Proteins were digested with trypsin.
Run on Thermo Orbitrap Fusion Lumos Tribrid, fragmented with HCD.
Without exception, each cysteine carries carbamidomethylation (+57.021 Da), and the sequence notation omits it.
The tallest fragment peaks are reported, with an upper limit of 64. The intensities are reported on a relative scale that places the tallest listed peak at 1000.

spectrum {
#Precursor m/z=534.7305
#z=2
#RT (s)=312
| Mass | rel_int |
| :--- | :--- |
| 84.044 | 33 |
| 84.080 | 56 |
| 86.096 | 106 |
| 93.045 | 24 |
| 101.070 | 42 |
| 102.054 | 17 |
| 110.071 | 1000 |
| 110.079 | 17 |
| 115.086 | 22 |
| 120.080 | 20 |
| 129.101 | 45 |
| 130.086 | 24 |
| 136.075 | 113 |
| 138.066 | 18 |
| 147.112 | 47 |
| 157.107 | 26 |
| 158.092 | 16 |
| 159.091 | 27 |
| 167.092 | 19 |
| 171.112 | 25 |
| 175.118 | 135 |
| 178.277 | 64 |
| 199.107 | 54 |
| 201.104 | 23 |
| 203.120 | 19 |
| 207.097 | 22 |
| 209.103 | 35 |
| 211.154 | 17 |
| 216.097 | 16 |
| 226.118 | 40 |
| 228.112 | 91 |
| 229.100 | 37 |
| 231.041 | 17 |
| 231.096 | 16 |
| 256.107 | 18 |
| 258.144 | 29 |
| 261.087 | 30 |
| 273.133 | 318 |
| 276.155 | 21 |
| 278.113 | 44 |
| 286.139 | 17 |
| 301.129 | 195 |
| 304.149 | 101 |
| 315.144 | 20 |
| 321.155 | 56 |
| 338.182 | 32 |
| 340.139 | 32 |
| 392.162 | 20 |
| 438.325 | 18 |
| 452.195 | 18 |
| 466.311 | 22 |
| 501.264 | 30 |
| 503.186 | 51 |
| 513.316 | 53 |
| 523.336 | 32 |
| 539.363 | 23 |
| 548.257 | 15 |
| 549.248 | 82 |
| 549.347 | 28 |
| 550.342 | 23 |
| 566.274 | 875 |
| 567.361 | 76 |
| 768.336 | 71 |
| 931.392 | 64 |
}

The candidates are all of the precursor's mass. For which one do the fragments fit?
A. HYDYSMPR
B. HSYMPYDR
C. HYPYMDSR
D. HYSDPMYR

Result: D, HYSDPMYR.

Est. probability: 98%
Peaks accounted for: 175.118 [y1 +R] | 338.182 [y2 +Y] | 566.274 [y4 +PM] | 768.336 [y6 +SD] | 931.392 [y7 +Y] | 301.129 [b2 +HY] | 503.186 [b4 +SD] | 157.107 [y1-H2O] | 158.092 [y1-NH3] | 321.155 [y2-NH3] | 452.195 [y3-NH3] | 549.248 [y4-NH3] | 273.133 [a2] | 201.104 [internal PM-CO] | 229.100 [internal PM] | 392.162 [internal PMY] | 110.071 [imm. H] | 136.075 [imm. Y]